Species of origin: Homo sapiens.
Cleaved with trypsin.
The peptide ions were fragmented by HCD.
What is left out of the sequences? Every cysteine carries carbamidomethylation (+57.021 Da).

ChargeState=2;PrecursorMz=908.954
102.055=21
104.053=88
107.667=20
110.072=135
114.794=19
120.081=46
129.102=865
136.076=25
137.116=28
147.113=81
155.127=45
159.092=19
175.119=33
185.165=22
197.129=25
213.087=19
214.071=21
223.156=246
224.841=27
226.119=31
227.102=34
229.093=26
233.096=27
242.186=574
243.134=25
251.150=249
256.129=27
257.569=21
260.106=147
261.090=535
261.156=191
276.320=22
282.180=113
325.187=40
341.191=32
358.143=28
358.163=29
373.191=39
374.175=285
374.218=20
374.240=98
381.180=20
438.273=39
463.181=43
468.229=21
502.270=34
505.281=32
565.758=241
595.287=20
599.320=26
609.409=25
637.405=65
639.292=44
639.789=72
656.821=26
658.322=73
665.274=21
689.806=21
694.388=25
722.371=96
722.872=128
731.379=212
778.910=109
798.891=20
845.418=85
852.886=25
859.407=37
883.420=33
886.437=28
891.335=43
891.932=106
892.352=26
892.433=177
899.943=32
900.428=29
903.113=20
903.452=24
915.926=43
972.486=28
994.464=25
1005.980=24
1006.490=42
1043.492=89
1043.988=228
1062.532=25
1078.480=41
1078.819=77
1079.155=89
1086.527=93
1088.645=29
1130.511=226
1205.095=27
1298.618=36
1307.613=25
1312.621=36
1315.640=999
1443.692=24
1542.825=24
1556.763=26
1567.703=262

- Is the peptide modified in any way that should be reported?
  Yes. Present: deamidation on Q2.

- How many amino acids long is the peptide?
  Residues: 15.

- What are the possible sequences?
  #1 MQ[Deamidated]LKPMEINPEMLNK | confident, 99%

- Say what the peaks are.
  147.113 (y1) | 261.156 (y2) | 374.240 (y3) | 505.281 (y4) | 731.379 (y6) | 845.418 (y7) | 1315.640 (y11) | 658.322 (y11 2+) | 722.371 (y12 2+) | 778.910 (y13 2+) | 261.090 (b2) | 374.175 (b3) | 502.270 (b4) | 599.320 (b5) | 859.407 (b7) | 972.486 (b8) | 1086.527 (b9) | 1312.621 (b11) | 656.821 (b11 2+) | 1556.763 (b13) | 129.102 (y1-H2O) | 1298.618 (y11-NH3) | 233.096 (a2) | 899.943 (precursor-H2O 2+) | 325.187 (internal-INP) | 358.143 (internal-PME) | 102.055 (imm. E) | 104.053 (imm. M) | 722.872 (y12 2+ iso1)

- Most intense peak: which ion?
  Assignment for m/z 1315.640: y11, i.e. the last 11 residues (PMEINPEMLNK), charge 1+.